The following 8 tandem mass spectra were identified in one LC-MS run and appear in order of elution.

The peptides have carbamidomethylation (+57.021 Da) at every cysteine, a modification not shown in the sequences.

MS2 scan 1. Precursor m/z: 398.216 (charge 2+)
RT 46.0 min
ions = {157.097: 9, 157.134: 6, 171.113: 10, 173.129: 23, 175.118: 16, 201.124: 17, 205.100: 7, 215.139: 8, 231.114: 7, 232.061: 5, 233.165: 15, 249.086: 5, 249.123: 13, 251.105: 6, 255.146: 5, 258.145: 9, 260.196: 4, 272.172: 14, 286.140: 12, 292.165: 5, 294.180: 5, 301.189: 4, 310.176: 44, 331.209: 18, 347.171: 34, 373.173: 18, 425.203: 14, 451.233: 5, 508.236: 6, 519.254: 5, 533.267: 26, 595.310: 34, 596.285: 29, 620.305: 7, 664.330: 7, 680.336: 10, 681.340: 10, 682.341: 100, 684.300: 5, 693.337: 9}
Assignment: ISGLDYK - secure, 99%
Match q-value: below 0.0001; Species: Aquifex aeolicus
Annotation: 682.341 [y6], 310.176 [y2], 595.310 [y5], 173.129 [a2], 373.173 [internal-SGLD], 201.124 [b2], 425.203 [y3], 286.140 [internal-GLD], 171.113 [internal-GL], 258.145 [b3], 664.330 [y6-H2O], 292.165 [y2-H2O]

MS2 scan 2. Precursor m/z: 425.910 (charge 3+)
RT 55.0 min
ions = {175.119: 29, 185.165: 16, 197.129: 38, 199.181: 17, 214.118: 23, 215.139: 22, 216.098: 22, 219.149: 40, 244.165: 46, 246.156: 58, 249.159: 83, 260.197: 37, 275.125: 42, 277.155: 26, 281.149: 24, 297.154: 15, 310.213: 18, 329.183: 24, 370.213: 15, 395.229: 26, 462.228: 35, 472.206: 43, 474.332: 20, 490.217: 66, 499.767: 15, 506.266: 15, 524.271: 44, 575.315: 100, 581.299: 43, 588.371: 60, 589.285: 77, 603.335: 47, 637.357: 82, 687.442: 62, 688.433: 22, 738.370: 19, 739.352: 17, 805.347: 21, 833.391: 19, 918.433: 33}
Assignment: HHGSAVVNTIIK - secure, 99%
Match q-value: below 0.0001; Species: Aquifex aeolicus
Annotation: 589.285 [b6], 490.217 [b5], 687.442 [y6], 588.371 [y5], 472.206 [b5-H2O], 275.125 [b2], 260.197 [y2], 329.183 [internal-NTI], 216.098 [internal-GSA], 474.332 [y4], 499.767 [b10-H2O++]
Likely co-fragmented peptide: GGVIETFK (2+, m/z 425.74): 214.118 [b3], 395.229 [y3], 524.271 [y4], 637.357 [y5]

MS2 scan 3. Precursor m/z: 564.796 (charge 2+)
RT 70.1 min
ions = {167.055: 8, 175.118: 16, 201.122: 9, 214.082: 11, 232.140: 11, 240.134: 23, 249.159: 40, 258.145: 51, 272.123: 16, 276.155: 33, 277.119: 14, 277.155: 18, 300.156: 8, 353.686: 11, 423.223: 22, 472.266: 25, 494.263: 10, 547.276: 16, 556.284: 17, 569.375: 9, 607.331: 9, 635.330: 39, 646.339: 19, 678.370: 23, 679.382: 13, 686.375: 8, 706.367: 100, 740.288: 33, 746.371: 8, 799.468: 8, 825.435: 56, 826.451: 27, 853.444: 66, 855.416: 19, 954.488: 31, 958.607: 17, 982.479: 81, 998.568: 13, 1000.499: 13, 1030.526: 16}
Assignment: RFPAYAFEK - secure, 99%
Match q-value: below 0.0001; Species: Aquifex aeolicus
Annotation: 706.367 [b6], 982.479 [b8], 258.145 [y2-H2O], 635.330 [b5], 276.155 [y2], 954.488 [a8], 472.266 [b4], 678.370 [a6], 423.223 [y3], 556.284 [prec-NH3++], 277.119 [internal-FE], 353.686 [b6++], 494.263 [y4], 607.331 [a5]

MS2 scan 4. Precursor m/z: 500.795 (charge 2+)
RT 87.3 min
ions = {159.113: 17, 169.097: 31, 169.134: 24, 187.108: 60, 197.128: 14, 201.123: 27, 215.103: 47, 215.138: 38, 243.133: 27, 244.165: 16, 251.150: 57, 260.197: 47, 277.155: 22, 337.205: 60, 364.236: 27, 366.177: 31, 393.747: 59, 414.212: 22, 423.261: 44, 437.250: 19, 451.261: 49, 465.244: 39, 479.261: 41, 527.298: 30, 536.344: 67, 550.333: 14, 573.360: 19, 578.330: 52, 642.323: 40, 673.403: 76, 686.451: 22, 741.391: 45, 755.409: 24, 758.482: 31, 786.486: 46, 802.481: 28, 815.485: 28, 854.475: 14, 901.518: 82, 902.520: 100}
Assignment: VDLHLYLK - secure, 99%
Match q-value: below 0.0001; Species: Aquifex aeolicus
Annotation: 901.518 [y7], 673.403 [y5], 536.344 [y4], 187.108 [a2], 337.205 [y5++], 393.747 [y6++], 251.150 [internal-LH], 578.330 [b5], 451.261 [y7++], 215.103 [b2], 260.197 [y2], 786.486 [y6], 741.391 [b6], 423.261 [y3], 479.261 [internal-DLHL], 465.244 [b4], 366.177 [internal-DLH], 527.298 [internal-LHLY], 364.236 [internal-LHL], 277.155 [internal-LY], 414.212 [internal-HLY], 437.250 [a4], 854.475 [b7], 550.333 [a5]

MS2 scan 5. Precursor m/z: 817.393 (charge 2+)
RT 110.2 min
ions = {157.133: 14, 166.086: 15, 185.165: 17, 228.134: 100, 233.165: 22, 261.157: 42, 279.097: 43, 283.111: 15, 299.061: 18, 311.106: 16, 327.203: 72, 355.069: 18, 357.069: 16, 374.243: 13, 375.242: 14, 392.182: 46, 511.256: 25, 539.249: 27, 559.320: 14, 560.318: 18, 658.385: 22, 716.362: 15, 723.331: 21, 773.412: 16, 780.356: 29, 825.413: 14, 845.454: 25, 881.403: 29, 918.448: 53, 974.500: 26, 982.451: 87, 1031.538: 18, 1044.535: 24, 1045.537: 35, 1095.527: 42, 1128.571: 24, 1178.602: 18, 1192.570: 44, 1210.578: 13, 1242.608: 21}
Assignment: YDIFITTGGVSM[+15.9949]GEK - secure, 99%
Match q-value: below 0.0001; Species: Aquifex aeolicus
Annotation: 982.451 [y10], 918.448 [y10-CH4SO], 392.182 [b3], 279.097 [b2], 1095.527 [y11], 881.403 [y9], 780.356 [y8], 539.249 [b4], 511.256 [a4], 1242.608 [y12], 723.331 [y7], 1031.538 [y11-CH4SO], 1178.602 [y12-CH4SO], 716.362 [y8-CH4SO], 374.243 [internal-IFI]

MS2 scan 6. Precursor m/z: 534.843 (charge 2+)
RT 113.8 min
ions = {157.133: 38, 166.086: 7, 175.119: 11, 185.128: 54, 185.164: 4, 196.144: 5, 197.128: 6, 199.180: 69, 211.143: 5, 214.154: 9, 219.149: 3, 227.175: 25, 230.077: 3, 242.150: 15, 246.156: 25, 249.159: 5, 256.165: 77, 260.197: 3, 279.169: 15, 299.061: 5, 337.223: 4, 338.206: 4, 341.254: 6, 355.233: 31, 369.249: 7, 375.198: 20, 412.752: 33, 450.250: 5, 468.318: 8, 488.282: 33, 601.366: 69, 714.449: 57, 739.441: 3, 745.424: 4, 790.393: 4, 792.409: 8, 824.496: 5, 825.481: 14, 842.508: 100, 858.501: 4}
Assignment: LIQILIEAR - secure, 99%
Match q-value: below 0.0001; Species: Aquifex aeolicus
Annotation: 842.508 [y7], 601.366 [y5], 199.180 [a2], 714.449 [y6], 488.282 [y4], 412.752 [y7-H2O++], 355.233 [b3], 246.156 [y2], 227.175 [b2], 375.198 [y3], 242.150 [internal-IQ], 825.481 [y7-NH3], 175.119 [y1], 214.154 [internal-IQ-CO], 468.318 [b4], 824.496 [y7-H2O], 338.206 [b3-NH3], 337.223 [b3-H2O]

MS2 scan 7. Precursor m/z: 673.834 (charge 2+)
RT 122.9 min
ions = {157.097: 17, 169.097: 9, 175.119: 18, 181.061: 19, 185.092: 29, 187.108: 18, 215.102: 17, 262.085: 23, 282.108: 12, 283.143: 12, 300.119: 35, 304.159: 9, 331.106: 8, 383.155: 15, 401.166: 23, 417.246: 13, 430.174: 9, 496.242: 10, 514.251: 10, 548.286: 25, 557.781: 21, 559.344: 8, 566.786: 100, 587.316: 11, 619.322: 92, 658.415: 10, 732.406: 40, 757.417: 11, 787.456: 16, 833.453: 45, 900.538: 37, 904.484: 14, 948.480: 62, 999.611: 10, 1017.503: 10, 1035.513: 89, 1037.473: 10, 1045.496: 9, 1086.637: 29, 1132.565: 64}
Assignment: VDPSDTIAMLER - secure, 99%
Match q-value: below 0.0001; Species: Aquifex aeolicus
Annotation: 566.786 [y10++], 619.322 [y5], 1035.513 [y9], 1132.565 [y10], 948.480 [y8], 833.453 [y7], 732.406 [y6], 300.119 [internal-DPS], 185.092 [internal-PS], 548.286 [y4], 401.166 [internal-PSDT], 557.781 [y10-H2O++], 187.108 [a2], 175.119 [y1], 157.097 [internal-PS-CO], 215.102 [b2], 417.246 [y3], 282.108 [internal-DPS-H2O], 1017.503 [y9-H2O], 514.251 [internal-PSDTI], 304.159 [y2]
Likely co-fragmented peptide: NM[+15.9949]SVLEVAELVK (2+, m/z 674.36): 262.085 [b2], 559.344 [y5], 658.415 [y6], 787.456 [y7], 900.538 [y8], 999.611 [y9], 1086.637 [y10]

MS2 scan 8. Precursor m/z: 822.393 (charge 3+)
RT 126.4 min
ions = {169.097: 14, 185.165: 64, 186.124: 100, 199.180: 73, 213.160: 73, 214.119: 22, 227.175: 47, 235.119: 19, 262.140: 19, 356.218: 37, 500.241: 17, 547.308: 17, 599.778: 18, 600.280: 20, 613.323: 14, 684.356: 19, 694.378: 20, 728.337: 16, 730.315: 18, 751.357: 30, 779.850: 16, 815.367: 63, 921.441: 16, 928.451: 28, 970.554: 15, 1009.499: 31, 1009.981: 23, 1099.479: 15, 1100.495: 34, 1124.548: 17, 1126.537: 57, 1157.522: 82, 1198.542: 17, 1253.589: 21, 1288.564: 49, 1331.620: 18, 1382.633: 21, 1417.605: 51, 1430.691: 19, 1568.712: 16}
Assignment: NVPHGAIHAWEEDTDVFTAIDK - probable, 90%
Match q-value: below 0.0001; Species: Aquifex aeolicus
Annotation: 186.124 [a2], 1126.537 [y20++], 751.357 [y20+++], 214.119 [b2], 1382.633 [y12], 1253.589 [y11], 694.378 [y6], 262.140 [y2], 547.308 [y5], 1124.548 [y10], 1568.712 [y13], 613.323 [internal-PHGAIH]

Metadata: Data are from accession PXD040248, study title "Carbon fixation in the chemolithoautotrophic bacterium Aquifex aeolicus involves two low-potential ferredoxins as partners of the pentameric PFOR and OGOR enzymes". Sample species: Aquifex aeolicus. Enzymatic digestion was performed using trypsin. The instrument in this experiment was Q Exactive; ions were fragmented by HCD.